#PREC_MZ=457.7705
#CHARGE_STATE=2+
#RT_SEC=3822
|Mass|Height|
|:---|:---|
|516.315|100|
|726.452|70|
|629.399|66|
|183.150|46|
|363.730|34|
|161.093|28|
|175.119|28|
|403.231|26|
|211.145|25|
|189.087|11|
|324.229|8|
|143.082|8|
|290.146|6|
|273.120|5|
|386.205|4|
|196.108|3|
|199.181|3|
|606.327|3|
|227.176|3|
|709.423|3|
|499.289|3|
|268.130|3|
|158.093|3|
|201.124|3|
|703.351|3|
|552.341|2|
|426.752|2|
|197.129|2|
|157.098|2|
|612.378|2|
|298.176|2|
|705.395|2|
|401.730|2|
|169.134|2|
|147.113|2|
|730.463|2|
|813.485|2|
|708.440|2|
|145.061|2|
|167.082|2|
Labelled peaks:
y_1: 175.119
y_2: 290.146
y_3: 403.231
y_4: 516.315
y_5: 629.399
y_6: 726.452
y_6(2+): 363.730
y_7: 813.485
b_2: 189.087
y_1-NH3: 158.093
y_2-NH3: 273.120
y_3-NH3: 386.205
y_4-NH3: 499.289
y_5-NH3: 612.378
y_6-H2O: 708.440
y_6-NH3: 709.423
b_3-H2O: 268.130
a_2: 161.093
internal PL-CO: 183.150
internal LL-CO: 199.181
internal PL: 211.145
internal LL: 227.176
internal SPL: 298.176
internal PLL: 324.229
internal PLLLD: 552.341
Best hit: TSPLLLDR, 99%
Modified residues: none
Calculated monoisotopic mass: 913.5233 Da
Share of listed intensity explained: 93%
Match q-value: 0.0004
Neutral mass: 913.526 Da
Residues whose order the peaks leave open: none

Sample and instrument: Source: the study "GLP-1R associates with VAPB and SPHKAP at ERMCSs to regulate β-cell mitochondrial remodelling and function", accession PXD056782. The sample is from Rattus norvegicus. Recorded for this sample: material: beta cell line (insulinoma cells); extract: anti-FLAG co-immunoprecipitate, on-bead tryptic digest. Peptides were produced with trypsin as the protease. Recorded with HCD fragmentation (instrument: Q Exactive).